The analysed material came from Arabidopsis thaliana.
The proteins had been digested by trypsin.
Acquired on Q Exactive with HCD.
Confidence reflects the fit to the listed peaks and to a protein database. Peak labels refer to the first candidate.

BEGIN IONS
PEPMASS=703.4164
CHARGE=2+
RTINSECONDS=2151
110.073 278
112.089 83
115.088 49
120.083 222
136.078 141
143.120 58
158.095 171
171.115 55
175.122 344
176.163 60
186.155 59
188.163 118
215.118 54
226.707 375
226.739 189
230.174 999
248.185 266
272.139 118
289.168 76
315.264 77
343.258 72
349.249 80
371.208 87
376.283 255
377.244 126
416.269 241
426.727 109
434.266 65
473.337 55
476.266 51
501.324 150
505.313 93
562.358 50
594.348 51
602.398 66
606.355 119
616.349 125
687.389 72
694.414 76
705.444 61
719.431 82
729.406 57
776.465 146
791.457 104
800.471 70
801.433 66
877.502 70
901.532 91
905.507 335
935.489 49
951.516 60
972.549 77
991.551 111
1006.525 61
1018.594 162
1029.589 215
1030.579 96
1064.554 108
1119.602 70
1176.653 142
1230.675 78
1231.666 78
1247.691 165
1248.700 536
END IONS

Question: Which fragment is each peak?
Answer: 175.122: y1, 289.168: y3, 501.324: y5, 687.389: y7, 800.471: y8, 901.532: y9, 972.549: y10, 1029.589: y11, 377.244: b1, 434.266: b2, 505.313: b3, 606.355: b4, 719.431: b5, 776.465: b6, 905.507: b7, 1018.594: b8, 158.095: y1-17, 215.118: y2-17, 272.139: y3-17, 371.208: y4-17, 349.249: a1, 877.502: a7, 694.414: prec-18^2+, 112.089: R-17 immonium, 120.083: F immonium, 230.174: whole tag, 1030.579: y11 isotope

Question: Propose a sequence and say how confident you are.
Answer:
1. [TMT6plex]-FGATLGELVGGR: 99%

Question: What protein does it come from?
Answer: Acyl-coenzyme A oxidase 2, peroxisomal (ACX2, O65201), residues 329 to 340 (shared; other genes: 1).

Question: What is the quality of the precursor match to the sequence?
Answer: The error is +18.1 ppm, given a calculated m/z of 703.4037.

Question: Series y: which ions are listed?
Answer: y1, y3, y5, y7, y8, y9, y10 and y11.

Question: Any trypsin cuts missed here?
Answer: No missed cleavages.